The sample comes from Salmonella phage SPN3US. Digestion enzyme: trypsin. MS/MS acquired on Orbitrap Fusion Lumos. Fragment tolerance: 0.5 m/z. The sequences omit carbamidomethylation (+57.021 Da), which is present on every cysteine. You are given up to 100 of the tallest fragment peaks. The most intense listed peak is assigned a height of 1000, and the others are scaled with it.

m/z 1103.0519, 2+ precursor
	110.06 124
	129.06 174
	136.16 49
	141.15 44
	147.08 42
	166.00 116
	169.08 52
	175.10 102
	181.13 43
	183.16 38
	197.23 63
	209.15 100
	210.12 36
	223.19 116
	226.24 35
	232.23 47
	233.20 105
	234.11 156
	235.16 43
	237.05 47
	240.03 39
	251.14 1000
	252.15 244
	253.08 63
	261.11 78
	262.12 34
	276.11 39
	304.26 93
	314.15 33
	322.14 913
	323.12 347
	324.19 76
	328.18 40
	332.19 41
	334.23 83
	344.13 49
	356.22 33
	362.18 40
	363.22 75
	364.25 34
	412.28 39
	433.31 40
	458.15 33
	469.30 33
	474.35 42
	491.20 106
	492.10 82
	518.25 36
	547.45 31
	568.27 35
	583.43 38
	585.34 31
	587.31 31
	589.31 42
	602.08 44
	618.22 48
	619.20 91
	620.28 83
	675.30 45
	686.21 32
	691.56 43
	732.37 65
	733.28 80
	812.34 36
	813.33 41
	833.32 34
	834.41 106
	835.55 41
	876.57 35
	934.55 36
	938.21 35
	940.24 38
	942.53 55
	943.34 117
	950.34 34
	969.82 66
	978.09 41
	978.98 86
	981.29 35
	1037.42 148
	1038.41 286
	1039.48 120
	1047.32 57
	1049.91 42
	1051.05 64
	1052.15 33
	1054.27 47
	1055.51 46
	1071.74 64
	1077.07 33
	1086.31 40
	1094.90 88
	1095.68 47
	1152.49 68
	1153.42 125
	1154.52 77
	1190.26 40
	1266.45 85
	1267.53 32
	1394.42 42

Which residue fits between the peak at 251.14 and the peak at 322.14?
Measured gap 71.00 versus residue mass 71.04: a match to alanine (A).

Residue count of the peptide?
It contains 19 residues.

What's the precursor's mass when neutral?
(m/z − 1.00728) × 2 = 2204.089 Da.

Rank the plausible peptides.
LHAPYTEQLDGFTLQQSTR
Match probability: 0.99

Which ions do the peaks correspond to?
b2 251.14; b3 322.14; b2-NH3 234.11; y9 1037.42; imm. H 110.06; a2 223.19; y4 491.20; b2-H2O 233.20; y1 175.10; b3-H2O 304.26; y5 619.20; y3 363.22; y10 1152.49; y6 732.37; imm. Y 136.16; y2 276.11; b7 812.34; y7 833.32

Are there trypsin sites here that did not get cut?
No site was missed.

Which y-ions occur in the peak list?
y1, y2, y3, y4, y5, y6, y7, y9 and y10.

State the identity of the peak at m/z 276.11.
The peak at m/z 276.11 is assigned to y2, which represents the last 2 residues (TR), charge 1+.